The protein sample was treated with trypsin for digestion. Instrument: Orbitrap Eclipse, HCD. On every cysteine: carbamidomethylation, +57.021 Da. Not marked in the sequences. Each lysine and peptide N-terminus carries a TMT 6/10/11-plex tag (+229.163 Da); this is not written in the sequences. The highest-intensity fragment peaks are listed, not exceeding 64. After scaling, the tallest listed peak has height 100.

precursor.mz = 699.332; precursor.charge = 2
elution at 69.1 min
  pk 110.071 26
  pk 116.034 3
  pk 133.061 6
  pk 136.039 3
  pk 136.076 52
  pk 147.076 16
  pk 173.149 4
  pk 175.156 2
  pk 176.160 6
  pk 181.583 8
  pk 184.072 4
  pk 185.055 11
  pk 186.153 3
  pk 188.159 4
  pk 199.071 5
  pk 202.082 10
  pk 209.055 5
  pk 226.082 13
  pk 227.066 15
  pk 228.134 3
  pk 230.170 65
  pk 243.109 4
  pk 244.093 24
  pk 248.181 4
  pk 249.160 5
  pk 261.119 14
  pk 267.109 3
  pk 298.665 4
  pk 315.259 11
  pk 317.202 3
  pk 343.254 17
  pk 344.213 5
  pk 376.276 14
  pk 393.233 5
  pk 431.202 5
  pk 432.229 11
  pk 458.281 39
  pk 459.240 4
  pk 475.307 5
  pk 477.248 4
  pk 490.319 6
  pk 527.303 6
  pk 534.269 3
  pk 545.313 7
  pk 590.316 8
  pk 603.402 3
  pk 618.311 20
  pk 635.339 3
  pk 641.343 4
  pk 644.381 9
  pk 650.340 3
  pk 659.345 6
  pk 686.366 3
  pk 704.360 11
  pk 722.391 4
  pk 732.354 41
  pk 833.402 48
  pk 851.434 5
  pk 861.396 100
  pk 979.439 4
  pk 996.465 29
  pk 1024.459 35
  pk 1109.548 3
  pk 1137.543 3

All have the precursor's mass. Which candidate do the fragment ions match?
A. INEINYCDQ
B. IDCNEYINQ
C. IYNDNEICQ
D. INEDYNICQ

Candidate B. Count of matched b and y ions: 2 for A, 9 for B, 2 for C and 2 for D.

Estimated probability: 0.99
Fragment annotation:
136.076: immonium Y
147.076: y_1
228.134: int(IN)
230.170: cleaved tag
243.109: y_2-H2O
244.093: y_2-NH3
261.119: y_2
315.259: a_1
343.254: b_1
458.281: b_2
590.316: a_3
618.311: b_3
704.360: a_4
732.354: b_4
833.402: a_5
861.396: b_5
996.465: a_6
1024.459: b_6
1109.548: a_7
1137.543: b_7